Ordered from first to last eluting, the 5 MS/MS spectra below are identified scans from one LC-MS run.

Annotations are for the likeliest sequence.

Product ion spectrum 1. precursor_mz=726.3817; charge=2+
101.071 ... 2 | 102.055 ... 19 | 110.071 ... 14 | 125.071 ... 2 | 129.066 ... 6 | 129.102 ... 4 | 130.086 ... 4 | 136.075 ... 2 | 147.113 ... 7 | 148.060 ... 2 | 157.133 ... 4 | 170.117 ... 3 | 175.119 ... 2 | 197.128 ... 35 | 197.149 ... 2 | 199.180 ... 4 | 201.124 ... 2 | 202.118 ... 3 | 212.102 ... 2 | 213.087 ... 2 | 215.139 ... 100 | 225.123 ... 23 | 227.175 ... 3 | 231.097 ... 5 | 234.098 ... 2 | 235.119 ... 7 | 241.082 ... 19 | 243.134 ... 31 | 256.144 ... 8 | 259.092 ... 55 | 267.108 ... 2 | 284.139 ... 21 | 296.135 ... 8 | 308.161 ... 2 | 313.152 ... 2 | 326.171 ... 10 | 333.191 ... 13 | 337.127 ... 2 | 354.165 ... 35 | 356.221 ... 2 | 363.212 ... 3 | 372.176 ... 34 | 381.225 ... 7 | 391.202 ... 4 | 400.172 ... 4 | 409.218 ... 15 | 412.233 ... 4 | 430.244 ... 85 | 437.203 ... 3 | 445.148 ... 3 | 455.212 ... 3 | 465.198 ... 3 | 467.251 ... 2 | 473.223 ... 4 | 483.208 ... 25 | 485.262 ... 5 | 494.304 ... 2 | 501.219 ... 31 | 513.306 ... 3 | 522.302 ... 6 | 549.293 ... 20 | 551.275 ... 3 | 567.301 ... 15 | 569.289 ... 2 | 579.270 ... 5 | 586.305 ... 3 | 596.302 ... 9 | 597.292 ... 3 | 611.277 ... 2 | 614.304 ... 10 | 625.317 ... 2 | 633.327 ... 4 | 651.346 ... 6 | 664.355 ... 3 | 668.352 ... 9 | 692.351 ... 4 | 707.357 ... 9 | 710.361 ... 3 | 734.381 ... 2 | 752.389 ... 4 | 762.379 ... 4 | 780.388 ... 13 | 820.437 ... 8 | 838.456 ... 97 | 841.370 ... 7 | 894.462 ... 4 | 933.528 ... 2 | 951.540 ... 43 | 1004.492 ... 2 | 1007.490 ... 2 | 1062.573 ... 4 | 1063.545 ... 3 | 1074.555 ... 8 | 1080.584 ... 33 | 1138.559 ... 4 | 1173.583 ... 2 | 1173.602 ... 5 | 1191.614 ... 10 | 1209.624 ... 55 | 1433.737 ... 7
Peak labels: 147.113 is y1 +K | 333.191 is y2 +W | 430.244 is y3 +P | 567.301 is y4 +H | 668.352 is y5 +T | 838.456 is y7 +LG | 951.540 is y8 +I | 1080.584 is y9 +E | 1209.624 is y10 +E | 243.134 is b2 +EI | 372.176 is b3 +E | 501.219 is b4 +E | 614.304 is b5 +I | 129.102 is y1-18 | 130.086 is y1-17 | 412.233 is y3-18 | 549.293 is y4-18 | 707.357 is y6-18 | 933.528 is y8-18 | 1062.573 is y9-18 | 1191.614 is y10-18 | 225.123 is b2-18 | 354.165 is b3-18 | 483.208 is b4-18 | 102.055 is a1 | 215.139 is a2 | 473.223 is a4 | 586.305 is a5 | 199.180 is int(IL-28) | 227.175 is int(IL) | 231.097 is int(EE-28) | 235.119 is int(HP) | 241.082 is int(EE-18) | 256.144 is int(PW-28) | 259.092 is int(EE) | 284.139 is int(PW) | 296.135 is int(GTH) | 409.218 is int(LGTH) | 485.262 is int(IEEI) | 110.071 is H immonium
Matches:
#1 EIEEILGTHPWK (0.99)
Mods: none
Molecular formula: C67H102N16O20
Monoisotopic mass: 1450.7456 Da
Bond coverage: 9 of 11

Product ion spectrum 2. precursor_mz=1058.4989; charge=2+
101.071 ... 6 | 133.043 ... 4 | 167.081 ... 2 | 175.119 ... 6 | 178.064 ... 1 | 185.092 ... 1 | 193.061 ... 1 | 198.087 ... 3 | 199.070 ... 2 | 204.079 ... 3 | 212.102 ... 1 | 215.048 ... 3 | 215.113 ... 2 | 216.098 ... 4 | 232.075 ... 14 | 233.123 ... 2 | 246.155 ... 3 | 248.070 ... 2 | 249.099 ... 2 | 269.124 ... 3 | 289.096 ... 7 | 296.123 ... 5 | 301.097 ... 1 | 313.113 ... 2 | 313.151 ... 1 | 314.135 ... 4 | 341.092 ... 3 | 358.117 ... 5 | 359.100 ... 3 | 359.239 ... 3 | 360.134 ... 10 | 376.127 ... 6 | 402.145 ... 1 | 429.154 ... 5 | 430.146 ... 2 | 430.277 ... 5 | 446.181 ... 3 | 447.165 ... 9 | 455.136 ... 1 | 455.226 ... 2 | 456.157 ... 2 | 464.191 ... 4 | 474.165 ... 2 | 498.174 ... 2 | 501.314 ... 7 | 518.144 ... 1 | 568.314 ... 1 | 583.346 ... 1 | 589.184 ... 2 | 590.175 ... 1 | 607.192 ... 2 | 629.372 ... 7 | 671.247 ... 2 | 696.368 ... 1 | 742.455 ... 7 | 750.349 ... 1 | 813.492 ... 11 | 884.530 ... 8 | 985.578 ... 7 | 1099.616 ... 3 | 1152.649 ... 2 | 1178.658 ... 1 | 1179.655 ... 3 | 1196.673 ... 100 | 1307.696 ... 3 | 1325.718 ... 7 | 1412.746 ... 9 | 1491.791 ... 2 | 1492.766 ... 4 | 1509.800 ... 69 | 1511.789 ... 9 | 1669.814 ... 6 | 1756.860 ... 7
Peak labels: 175.119 is y1 +R | 246.155 is y2 +A | 359.239 is y3 +L | 430.277 is y4 +A | 501.314 is y5 +A | 629.372 is y6 +Q | 742.455 is y7 +L | 813.492 is y8 +A | 884.530 is y9 +A | 985.578 is y10 +T | 1099.616 is y11 +N | 1196.673 is y12 +P | 1325.718 is y13 +E | 1412.746 is y14 +S | 1509.800 is y15 +P | 1756.860 is y17 +SC[Carbamidomethyl] | 232.075 is b2 +AC[Carbamidomethyl] | 360.134 is b3 +Q | 447.165 is b4 +S | 607.192 is b5 +C[Carbamidomethyl] | 1178.658 is y12-18 | 1179.655 is y12-17 | 1307.696 is y13-18 | 1491.791 is y15-18 | 1492.766 is y15-17 | 429.154 is b4-18 | 589.184 is b5-18 | 204.079 is a2 | 167.081 is int(PS-18) | 185.092 is int(PS) | 198.087 is int(QS-18) | 212.102 is int(PN) | 216.098 is int(QS) | 248.070 is int(SC[Carbamidomethyl]) | 289.096 is int(C[Carbamidomethyl]Q) | 296.123 is int(PSE-18) | 313.151 is int(PNT) | 314.135 is int(PSE) | 358.117 is int(C[Carbamidomethyl]QS-18) | 376.127 is int(C[Carbamidomethyl]QS) | 455.226 is int(PNTAA) | 474.165 is int(C[Carbamidomethyl]PSE) | 101.071 is Q immonium | 133.043 is C(cam) immonium
Matches:
#1 AC[Carbamidomethyl]QSC[Carbamidomethyl]PSEPNTAALQAALAR (0.99)
Mods: carbamidomethylation on C2 and carbamidomethylation on C5
Molecular formula: C85H142N28O31S2
Monoisotopic mass: 2114.9837 Da
Bond coverage: 18 of 19

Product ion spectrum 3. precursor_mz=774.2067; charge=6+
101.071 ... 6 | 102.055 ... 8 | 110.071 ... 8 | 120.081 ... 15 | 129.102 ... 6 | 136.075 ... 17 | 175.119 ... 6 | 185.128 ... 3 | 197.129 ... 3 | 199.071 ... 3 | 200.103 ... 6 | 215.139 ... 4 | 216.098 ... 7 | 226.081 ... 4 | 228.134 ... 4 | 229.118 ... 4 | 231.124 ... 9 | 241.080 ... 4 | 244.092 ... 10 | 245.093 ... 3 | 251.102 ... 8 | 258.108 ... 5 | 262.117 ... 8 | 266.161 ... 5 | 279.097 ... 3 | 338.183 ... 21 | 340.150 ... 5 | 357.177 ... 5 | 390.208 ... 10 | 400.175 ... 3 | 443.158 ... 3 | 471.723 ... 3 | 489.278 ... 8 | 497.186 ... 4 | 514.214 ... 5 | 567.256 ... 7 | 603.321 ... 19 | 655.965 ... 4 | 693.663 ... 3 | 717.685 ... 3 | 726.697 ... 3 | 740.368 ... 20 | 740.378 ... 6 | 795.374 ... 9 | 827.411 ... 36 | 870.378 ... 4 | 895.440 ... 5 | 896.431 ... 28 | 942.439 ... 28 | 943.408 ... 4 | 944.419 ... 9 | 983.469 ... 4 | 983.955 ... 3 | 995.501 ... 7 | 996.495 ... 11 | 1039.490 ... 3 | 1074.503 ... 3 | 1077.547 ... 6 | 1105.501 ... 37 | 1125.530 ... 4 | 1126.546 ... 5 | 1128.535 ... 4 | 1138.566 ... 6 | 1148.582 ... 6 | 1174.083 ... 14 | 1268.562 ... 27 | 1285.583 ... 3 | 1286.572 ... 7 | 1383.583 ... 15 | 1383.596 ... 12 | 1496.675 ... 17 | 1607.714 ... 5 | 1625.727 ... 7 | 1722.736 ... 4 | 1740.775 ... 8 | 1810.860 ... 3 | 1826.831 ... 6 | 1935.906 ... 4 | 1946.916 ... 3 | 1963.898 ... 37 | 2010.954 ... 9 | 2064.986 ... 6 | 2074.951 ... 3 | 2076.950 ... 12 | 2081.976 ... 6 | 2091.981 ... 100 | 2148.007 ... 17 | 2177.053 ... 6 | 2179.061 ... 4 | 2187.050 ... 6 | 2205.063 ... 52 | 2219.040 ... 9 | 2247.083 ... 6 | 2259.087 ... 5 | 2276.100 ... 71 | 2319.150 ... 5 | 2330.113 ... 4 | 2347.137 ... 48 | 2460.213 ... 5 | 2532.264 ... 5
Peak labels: 175.119 is y1 +R | 390.208 is y3 +NT | 489.278 is y4 +V | 603.321 is y5 +N | 740.378 is y6 +H | 827.411 is y7 +S | 942.439 is y8 +D | 471.723 is y8^2+ | 1105.501 is y9 +Y | 1268.562 is y10 +Y | 1383.596 is y11 +D | 1496.675 is y12 +L | 1625.727 is y13 +E | 870.378 is y14^2+ +N | 266.161 is b2 +KH | 944.419 is b8 | 1128.535 is b10 +LA | 2091.981 is b18 | 2205.063 is b19 +I | 2276.100 is b20 +A | 1138.566 is b20^2+ | 2347.137 is b21 +A | 1174.083 is b21^2+ | 2460.213 is b22 +I | 1607.714 is y13-18 | 1722.736 is y14-17 | 1039.490 is b9-18 | 1946.916 is b17-17 | 2074.951 is b18-17 | 2187.050 is b19-18 | 2259.087 is b20-17 | 2330.113 is b21-17 | 2010.954 is b35-17^2+ | 2319.150 is a21 | 185.128 is int(LA) | 200.103 is int(AQ) | 216.098 is int(NT) | 228.134 is int(LN) | 229.118 is int(DL) | 244.092 is int(QD) | 251.102 is int(DY-28) | 258.108 is int(EQ) | 279.097 is int(DY) | 357.177 is int(VEQ) | 101.071 is Q immonium | 102.055 is E immonium | 110.071 is H immonium | 120.081 is F immonium | 136.075 is Y immonium
Matches:
#1 KHEAFESDLAAHQDRVEQIAAIAQELNELDYYDSHNVNTR (0.99)
Mods: none
Molecular formula: C199H303N59O70
Monoisotopic mass: 4639.1964 Da
Bond coverage: 21 of 39

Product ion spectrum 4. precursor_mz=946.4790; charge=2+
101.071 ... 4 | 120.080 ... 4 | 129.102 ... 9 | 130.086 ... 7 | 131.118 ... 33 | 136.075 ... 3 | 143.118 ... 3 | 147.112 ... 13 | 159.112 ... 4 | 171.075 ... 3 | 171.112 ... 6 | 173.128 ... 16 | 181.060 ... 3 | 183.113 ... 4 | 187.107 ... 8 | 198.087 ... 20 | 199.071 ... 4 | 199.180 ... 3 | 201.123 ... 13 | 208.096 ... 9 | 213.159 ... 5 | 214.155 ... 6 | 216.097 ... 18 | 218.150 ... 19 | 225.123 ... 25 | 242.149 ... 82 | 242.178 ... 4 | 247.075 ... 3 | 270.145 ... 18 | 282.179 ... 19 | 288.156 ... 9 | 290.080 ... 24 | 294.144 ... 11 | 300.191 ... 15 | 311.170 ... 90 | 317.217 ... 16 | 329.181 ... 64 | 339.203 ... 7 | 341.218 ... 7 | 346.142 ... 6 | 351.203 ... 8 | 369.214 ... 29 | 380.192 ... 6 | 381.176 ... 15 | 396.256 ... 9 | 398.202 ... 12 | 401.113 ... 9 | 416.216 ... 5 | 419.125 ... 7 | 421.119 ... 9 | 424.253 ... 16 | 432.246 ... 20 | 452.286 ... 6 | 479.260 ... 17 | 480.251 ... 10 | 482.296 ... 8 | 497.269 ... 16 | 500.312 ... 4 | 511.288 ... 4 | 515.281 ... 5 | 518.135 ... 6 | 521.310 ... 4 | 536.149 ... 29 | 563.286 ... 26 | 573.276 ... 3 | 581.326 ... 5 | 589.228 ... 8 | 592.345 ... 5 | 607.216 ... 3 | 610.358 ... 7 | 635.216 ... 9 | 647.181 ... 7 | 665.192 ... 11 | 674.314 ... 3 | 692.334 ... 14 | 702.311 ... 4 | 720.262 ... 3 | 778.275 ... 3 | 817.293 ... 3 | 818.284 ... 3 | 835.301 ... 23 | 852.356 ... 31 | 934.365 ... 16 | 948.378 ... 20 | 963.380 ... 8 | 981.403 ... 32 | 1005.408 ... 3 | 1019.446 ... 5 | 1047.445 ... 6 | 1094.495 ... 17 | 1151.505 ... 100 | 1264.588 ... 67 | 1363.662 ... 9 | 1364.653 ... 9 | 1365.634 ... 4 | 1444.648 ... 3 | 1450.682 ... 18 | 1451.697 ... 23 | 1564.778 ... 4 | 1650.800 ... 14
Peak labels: 147.112 is y1 +K | 218.150 is y2 +A | 317.217 is y3 +V | 432.246 is y4 +D | 563.286 is y5 +M | 692.334 is y6 +E | 852.356 is y7 +C[Carbamidomethyl] | 981.403 is y8 +E | 1094.495 is y9 +L | 1151.505 is y10 +G | 1264.588 is y11 +L | 1363.662 is y12 +V | 1450.682 is y13 +S | 1650.800 is y15 +SI | 242.149 is b2 +IQ | 329.181 is b3 +S | 129.102 is y1-18 | 130.086 is y1-17 | 201.123 is y2-17 | 300.191 is y3-17 | 674.314 is y6-18 | 963.380 is y8-18 | 225.123 is b2-17 | 311.170 is b3-18 | 424.253 is b4-18 | 511.288 is b5-18 | 610.358 is b6-18 | 214.155 is a2 | 143.118 is int(LG-28) | 159.112 is int(SV-28) | 171.112 is int(LG) | 187.107 is int(SV) | 198.087 is int(QS-18) | 213.159 is int(VL) | 216.097 is int(QS) | 247.075 is int(MD) | 270.145 is int(SIS-18) | 288.156 is int(SIS) | 290.080 is int(EC[Carbamidomethyl]) | 346.142 is int(MDV) | 401.113 is int(EC[Carbamidomethyl]E-18) | 416.216 is int(QSIS) | 419.125 is int(EC[Carbamidomethyl]E) | 421.119 is int(C[Carbamidomethyl]EM) | 536.149 is int(C[Carbamidomethyl]EMD) | 101.071 is Q immonium | 1451.697 is y13 13C
Matches:
#1 IQSISVLGLEC[Carbamidomethyl]EMDVAK (0.99)
Mods: carbamidomethylation on C11
Molecular formula: C80H138N20O28S2
Monoisotopic mass: 1890.9431 Da
Bond coverage: 15 of 16

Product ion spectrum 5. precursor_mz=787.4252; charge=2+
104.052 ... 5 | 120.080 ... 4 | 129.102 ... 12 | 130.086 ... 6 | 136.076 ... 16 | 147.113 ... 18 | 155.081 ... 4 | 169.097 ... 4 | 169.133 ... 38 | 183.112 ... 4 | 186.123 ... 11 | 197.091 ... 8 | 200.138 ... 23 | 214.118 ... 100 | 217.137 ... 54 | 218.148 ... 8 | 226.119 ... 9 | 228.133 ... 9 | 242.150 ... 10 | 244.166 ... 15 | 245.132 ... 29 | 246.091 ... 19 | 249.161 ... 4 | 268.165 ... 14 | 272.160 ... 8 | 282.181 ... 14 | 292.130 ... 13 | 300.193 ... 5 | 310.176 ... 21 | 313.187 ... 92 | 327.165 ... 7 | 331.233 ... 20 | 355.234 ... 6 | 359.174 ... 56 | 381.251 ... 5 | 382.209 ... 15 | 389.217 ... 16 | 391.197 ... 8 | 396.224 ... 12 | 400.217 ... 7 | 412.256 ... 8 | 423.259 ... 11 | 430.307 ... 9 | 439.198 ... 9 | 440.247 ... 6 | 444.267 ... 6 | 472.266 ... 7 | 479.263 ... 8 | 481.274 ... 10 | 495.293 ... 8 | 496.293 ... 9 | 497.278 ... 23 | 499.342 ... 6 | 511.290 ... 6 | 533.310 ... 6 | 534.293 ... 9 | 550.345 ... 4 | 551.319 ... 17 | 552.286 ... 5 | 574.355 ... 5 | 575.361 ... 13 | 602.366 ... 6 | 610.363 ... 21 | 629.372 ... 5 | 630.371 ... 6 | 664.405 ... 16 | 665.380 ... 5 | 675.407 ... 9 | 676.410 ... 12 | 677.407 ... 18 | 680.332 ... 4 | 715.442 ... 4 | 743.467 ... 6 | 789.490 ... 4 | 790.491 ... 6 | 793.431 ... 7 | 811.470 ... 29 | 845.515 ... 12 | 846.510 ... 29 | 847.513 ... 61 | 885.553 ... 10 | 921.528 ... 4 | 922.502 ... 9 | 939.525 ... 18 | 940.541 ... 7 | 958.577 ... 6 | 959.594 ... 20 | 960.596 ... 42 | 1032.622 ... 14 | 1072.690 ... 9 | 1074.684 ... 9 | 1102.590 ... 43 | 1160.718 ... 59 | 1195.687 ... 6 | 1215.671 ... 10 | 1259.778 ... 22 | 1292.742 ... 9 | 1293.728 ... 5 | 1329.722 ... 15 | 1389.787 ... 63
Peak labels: 147.113 is y1 +K | 310.176 is y2 +Y | 423.259 is y3 +L | 551.319 is y4 +Q | 664.405 is y5 +I | 811.470 is y6 +F | 939.525 is y7 +Q | 1102.590 is y8 +Y | 1215.671 is y9 +L | 1329.722 is y10 +N | 245.132 is b2 +IM | 359.174 is b3 +N | 129.102 is y1-18 | 130.086 is y1-17 | 533.310 is y4-18 | 534.293 is y4-17 | 922.502 is y7-17 | 217.137 is a2 | 355.234 is int(IQL) | 389.217 is int(QFI) | 391.197 is int(NLY) | 439.198 is int(YQF) | 104.052 is M immonium | 120.080 is F immonium | 136.076 is Y immonium
Matches:
#1 IMNLYQFIQLYK (0.99)
Mods: none
Molecular formula: C76H116N16O18S
Monoisotopic mass: 1572.8374 Da
Bond coverage: 10 of 11

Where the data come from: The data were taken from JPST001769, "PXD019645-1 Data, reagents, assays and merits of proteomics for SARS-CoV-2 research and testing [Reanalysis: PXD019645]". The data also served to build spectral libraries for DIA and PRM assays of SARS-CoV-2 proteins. Proteins were digested with trypsin. Note that the instrument was Orbitrap Fusion Lumos.